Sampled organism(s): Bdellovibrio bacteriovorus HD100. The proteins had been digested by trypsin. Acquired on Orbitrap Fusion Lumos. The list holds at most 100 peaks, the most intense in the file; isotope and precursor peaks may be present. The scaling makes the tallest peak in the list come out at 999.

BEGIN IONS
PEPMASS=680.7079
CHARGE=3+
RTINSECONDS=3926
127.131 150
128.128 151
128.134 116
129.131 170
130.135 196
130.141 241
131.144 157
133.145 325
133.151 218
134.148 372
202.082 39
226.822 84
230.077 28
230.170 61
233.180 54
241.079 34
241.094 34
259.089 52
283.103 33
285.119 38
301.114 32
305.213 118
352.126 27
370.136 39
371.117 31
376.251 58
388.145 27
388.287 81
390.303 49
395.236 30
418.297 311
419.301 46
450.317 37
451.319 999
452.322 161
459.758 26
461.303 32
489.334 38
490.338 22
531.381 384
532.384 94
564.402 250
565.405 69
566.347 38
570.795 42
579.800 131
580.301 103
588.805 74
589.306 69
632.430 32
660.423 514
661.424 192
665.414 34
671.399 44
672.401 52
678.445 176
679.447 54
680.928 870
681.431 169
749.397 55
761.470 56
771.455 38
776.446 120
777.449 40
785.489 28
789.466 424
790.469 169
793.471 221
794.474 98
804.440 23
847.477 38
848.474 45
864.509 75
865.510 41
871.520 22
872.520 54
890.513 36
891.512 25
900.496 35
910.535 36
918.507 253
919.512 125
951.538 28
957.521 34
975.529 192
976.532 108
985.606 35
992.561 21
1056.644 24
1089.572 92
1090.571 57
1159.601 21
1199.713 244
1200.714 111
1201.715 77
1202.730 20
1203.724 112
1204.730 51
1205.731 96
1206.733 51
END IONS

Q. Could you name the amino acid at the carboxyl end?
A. Lysine, i.e. K.

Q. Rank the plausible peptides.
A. [TMTpro]-LLEEEGNSADNLK[TMTpro], very strong, 99%

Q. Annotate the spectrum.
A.
ion	m/z
y1	451.319
y2	564.402
y3	678.445
y4	793.471
y5	864.509
y6	951.538
b1	418.297
b2	531.381
b3	660.423
b4	789.466
b5	918.507
b6	975.529
b7	1089.572
y4-NH3	776.446
y5-NH3	847.477
b4-H2O	771.455
b5-H2O	900.496
b6-H2O	957.521
a1	390.303
a3	632.430
a4	761.470
a5	890.513
internal NS	202.082
internal DN	230.077
internal EE-H2O	241.079
internal EE	259.089
internal EGN-H2O	283.103
internal EGN	301.114
internal EGNS	388.145
tag ion	305.213
reporter	127.131
reporter	128.128
reporter	128.134
reporter	129.131
reporter	130.135
reporter	130.141
reporter	131.144
reporter	133.145
reporter	133.151
reporter	134.148
b1 isotope	419.301
y1 isotope	452.322
b2 isotope	532.384
y2 isotope	565.405
b3 isotope	661.424
y3 isotope	679.447
y4-NH3 isotope	777.449
b4 isotope	790.469
y4 isotope	794.474
y5 isotope	865.510
a5 isotope	891.512
b5 isotope	919.512
b6 isotope	976.532
b7 isotope	1090.571